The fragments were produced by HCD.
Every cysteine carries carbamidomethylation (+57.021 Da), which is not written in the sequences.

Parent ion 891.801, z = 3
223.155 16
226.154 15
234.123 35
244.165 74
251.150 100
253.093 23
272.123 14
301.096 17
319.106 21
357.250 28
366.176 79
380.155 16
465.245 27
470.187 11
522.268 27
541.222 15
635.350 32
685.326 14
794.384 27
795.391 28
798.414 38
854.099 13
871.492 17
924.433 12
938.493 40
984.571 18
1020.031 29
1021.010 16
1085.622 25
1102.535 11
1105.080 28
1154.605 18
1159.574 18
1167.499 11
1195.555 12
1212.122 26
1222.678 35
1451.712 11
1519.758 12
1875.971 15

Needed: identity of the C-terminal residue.
That is lysine (K).

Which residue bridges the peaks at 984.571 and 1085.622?
The two peaks differ by 101.051; this matches threonine (T), residue mass 101.048.

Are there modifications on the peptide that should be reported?
No, nothing to report.

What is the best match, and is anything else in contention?
IHDVGLYPDQEAIHTLSAQLDLPK
How sure: very strong

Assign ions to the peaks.
244.165 is y2 +PK; 357.250 is y3 +L; 871.492 is y8; 984.571 is y9 +L; 1085.622 is y10 +T; 1222.678 is y11 +H; 1875.971 is y17; 938.493 is y17++; 1020.031 is y18++ +Y; 1105.080 is y20++ +GL; 1154.605 is y21++ +V; 1212.122 is y22++ +D; 251.150 is b2 +IH; 366.176 is b3 +D; 465.245 is b4 +V; 522.268 is b5 +G; 635.350 is b6 +L; 798.414 is b7 +Y; 1451.712 is b13; 226.154 is y2-H2O; 223.155 is a2; 253.093 is HD internal; 272.123 is DVG internal; 470.187 is PDQE internal; 541.222 is PDQEA internal